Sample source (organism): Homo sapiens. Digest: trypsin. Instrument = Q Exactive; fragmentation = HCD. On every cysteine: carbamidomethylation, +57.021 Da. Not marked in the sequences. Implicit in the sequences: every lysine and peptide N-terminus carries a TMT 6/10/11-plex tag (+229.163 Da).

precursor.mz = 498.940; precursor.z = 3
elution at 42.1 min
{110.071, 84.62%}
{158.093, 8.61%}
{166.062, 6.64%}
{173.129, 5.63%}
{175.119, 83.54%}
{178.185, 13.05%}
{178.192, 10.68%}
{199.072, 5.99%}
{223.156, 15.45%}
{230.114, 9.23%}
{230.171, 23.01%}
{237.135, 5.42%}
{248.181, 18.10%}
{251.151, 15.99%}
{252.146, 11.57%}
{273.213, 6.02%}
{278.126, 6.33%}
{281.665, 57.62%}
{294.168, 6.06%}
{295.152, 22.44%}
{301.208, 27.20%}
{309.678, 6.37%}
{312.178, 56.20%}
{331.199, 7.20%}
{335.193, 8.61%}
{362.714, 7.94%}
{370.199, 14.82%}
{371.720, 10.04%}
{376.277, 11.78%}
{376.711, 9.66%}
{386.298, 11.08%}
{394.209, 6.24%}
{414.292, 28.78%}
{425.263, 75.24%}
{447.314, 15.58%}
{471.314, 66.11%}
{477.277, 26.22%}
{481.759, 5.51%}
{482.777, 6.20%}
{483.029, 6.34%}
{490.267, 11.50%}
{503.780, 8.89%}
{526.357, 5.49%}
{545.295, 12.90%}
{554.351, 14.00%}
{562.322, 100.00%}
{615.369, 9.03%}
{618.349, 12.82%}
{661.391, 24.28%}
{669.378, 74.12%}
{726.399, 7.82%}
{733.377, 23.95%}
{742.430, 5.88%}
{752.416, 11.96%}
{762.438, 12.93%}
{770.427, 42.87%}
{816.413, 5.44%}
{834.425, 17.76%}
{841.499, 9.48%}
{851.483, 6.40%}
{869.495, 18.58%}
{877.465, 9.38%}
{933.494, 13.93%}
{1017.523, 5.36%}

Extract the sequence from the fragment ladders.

Precursor: m/z 498.940; charge: 3+; neutral mass: 1493.798 Da.

y ladder from the C-terminus, baseline water + proton = 19.018:
y1 175.119: +156.101 = R
y2 312.178: +137.059 = H
y3 425.263: +113.085 = L/I
y4 562.322: +137.059 = H
y5 661.391: +99.069 = V
y6 762.438: +101.047 = T
y7 877.465: +115.027 = D
From: last y ion; to: whole peptide (MH+); difference: 617.34 = a gap of unknown composition

Series: b; read from: N-terminus; start: a proton (1.007):
b1 301.208: +300.201 = A with the terminal +229.16
b2 414.292: +113.084 = L/I
b3 471.314: +57.022 = G
b4 618.349: +147.035 = M(+15.99)
b5 733.377: +115.028 = D
b6 834.425: +101.048 = T
b7 933.494: +99.069 = V

The match is ALGM[Oxidation]DTVHIHR (calculated mass 1493.798 Da). The mass differences alone cannot distinguish L from I.

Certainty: high, 99%
Annotated peaks: 562.322 [y(4)], 110.071 [imm H], 175.119 [y(1)], 425.263 [y(3)], 669.378 [b(5)-64], 471.314 [b(3)], 281.665 [y(4)^2+], 312.178 [y(2)], 770.427 [b(6)-64], 414.292 [b(2)], 301.208 [b(1)], 661.391 [y(5)], 733.377 [b(5)], 230.171 [whole tag], 295.152 [y(2)-17], 869.495 [b(7)-64], 834.425 [b(6)], 251.151 [internal HI], 223.156 [internal HI-28], 554.351 [b(4)-64], 933.494 [b(7)], 762.438 [y(6)], 545.295 [y(4)-17], 618.349 [b(4)], 386.298 [a(2)], 877.465 [y(7)], 158.093 [y(1)-17], 331.199 [y(5)^2+], 294.168 [y(2)-18], 273.213 [a(1)], 816.413 [b(6)-18], 237.135 [internal VH], 1017.523 [y(9)-64]